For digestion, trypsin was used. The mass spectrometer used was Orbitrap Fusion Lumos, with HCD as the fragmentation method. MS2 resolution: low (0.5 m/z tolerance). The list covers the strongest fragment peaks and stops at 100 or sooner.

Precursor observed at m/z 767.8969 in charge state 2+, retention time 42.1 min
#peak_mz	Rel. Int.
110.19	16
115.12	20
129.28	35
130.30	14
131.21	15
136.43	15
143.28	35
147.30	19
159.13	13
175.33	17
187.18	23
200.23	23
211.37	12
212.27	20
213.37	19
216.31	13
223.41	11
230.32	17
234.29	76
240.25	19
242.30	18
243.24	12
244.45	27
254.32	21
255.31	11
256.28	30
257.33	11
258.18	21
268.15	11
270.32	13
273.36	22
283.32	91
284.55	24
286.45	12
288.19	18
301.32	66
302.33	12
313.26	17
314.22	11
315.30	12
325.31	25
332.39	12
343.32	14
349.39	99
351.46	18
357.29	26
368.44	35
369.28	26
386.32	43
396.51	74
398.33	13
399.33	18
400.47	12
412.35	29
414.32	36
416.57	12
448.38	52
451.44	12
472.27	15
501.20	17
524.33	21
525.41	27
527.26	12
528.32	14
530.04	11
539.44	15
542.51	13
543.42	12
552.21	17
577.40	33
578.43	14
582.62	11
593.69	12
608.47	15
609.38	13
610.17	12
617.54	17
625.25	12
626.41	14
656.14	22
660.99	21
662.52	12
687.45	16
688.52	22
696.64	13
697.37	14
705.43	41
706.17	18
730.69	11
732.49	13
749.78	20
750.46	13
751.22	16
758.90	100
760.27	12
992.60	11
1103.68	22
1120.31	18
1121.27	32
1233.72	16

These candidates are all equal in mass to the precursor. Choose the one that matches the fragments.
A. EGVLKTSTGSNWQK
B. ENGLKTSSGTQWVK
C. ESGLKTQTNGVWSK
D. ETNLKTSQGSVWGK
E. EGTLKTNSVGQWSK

B, peptide ENGLKTSSGTQWVK.

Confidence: 95%
Annotation: 129.28 -> y(1)-H2O, 147.30 -> y(1), 159.13 -> W immonium, 216.31 -> a(2), 273.36 -> a(3), 283.32 -> b(3)-H2O, 301.32 -> b(3), 386.32 -> a(4), 414.32 -> b(4), 524.33 -> b(5)-H2O, 525.41 -> b(5)-NH3, 542.51 -> b(5), 626.41 -> b(6)-NH3, 730.69 -> b(7), 758.90 -> p-H2O++, 1103.68 -> b(11)